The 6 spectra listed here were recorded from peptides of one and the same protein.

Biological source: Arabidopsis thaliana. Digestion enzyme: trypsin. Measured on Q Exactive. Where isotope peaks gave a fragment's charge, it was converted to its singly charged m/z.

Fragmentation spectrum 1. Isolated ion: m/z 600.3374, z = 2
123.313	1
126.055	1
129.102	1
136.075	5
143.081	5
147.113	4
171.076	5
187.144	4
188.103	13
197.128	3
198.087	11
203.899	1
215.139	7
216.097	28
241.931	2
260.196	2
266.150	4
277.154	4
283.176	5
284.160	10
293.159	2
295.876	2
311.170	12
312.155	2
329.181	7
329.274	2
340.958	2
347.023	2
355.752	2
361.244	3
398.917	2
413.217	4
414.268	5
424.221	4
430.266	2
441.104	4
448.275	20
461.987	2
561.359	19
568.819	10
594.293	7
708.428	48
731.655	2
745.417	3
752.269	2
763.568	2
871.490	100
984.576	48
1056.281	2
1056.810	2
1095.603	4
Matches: {"NTLYFISTIK": 0.99}
Identified fragments:
147.113  y1
260.196  y2
361.244  y3
448.275  y4
561.359  y5
708.428  y6
871.490  y7
984.576  y8
216.097  b2
329.181  b3
129.102  y1-18
430.266  y4-18
198.087  b2-18
311.170  b3-18
312.155  b3-17
188.103  a2
187.144  int. TL-28
197.128  int. TL-18
215.139  int. TL
277.154  int. LY
424.221  int. LYF
136.075  imm. Y

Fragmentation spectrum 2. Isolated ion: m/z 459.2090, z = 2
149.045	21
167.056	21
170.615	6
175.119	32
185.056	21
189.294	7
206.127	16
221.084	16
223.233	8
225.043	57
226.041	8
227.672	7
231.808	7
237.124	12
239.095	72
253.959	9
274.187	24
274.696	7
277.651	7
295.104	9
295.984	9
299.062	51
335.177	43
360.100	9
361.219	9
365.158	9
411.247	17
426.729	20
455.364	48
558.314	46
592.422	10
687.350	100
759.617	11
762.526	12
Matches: {"DDEFHVR": 0.99}
Identified fragments:
175.119  y1
274.187  y2
411.247  y3
558.314  y4
687.350  y5
360.100  b3
335.177  y5-18^2+

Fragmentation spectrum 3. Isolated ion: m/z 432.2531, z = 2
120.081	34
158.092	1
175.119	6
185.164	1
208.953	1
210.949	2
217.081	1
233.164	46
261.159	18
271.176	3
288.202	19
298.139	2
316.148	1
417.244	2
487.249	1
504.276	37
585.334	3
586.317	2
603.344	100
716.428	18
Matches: {"FLVSELR": 0.99}
Identified fragments:
175.119  y1
288.202  y2
417.244  y3
504.276  y4
603.344  y5
716.428  y6
261.159  b2
158.092  y1-17
271.176  y2-17
487.249  y4-17
585.334  y5-18
586.317  y5-17
233.164  a2
217.081  int. SE
298.139  int. VSE-18
316.148  int. VSE
120.081  imm. F

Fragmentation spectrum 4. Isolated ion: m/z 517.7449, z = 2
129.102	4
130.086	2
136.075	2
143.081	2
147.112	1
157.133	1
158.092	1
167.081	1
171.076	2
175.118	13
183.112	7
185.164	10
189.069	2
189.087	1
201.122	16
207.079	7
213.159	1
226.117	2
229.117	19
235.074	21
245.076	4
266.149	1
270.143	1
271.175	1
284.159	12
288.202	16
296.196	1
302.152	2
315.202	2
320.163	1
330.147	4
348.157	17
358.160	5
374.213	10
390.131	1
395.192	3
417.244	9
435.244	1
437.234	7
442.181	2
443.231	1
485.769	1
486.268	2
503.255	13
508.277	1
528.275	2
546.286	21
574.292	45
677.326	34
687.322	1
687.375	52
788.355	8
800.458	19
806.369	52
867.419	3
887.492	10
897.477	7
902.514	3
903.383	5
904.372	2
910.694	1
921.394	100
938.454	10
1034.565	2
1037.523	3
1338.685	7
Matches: {"IDEMEEIR": 0.99}
Identified fragments:
175.118  y1
288.202  y2
417.244  y3
546.286  y4
677.326  y5
806.369  y6
921.394  y7
229.117  b2
358.160  b3
158.092  y1-17
271.175  y2-17
528.275  y4-18
788.355  y6-18
903.383  y7-18
904.372  y7-17
201.122  a2
245.076  int. DE
390.131  int. EME

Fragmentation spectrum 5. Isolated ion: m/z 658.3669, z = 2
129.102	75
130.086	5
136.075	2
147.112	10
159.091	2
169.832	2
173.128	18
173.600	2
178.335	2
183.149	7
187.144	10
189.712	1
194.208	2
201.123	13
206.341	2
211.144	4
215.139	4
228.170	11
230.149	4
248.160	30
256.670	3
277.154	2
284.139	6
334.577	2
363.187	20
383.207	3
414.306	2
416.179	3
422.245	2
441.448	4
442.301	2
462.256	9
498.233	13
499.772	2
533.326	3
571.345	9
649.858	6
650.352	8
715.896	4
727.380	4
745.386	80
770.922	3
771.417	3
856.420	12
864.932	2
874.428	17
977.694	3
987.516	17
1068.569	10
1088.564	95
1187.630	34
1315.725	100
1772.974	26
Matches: {"KVTIEPWVDTK": 0.99}
Identified fragments:
147.112  y1
248.160  y2
363.187  y3
462.256  y4
745.386  y6
874.428  y7
987.516  y8
1088.564  y9
1187.630  y10
228.170  b2
442.301  b4
571.345  b5
1068.569  b9
129.102  y1-18
130.086  y1-17
230.149  y2-18
727.380  y6-18
856.420  y7-18
211.144  b2-17
414.306  a4
649.858  precursor-17^2+
1315.725  precursor
173.128  int. VT-28
187.144  int. TI-28
201.123  int. VT
215.139  int. TI
284.139  int. PW
383.207  int. PWV
498.233  int. PWVD
159.091  imm. W

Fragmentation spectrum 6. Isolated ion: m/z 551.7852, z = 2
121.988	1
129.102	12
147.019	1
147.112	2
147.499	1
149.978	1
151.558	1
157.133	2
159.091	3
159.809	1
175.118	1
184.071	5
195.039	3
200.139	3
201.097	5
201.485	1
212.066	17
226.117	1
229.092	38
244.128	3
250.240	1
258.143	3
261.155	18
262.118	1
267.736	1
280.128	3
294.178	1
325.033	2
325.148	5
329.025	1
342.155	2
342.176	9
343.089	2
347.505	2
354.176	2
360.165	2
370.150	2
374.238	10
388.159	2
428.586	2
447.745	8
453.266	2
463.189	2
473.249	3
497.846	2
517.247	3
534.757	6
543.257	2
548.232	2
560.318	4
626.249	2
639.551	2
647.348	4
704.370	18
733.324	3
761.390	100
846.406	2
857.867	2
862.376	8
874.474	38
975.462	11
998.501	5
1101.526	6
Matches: {"NNLGGSWINK": 0.99}
Identified fragments:
147.112  y1
261.155  y2
374.238  y3
560.318  y4
647.348  y5
704.370  y6
761.390  y7
874.474  y8
229.092  b2
342.176  b3
129.102  y1-18
244.128  y2-17
212.066  b2-17
325.148  b3-17
201.097  a2
388.159  int. GGSW
159.091  imm. W

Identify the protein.
Protein TIC 214 (TIC214, P56785).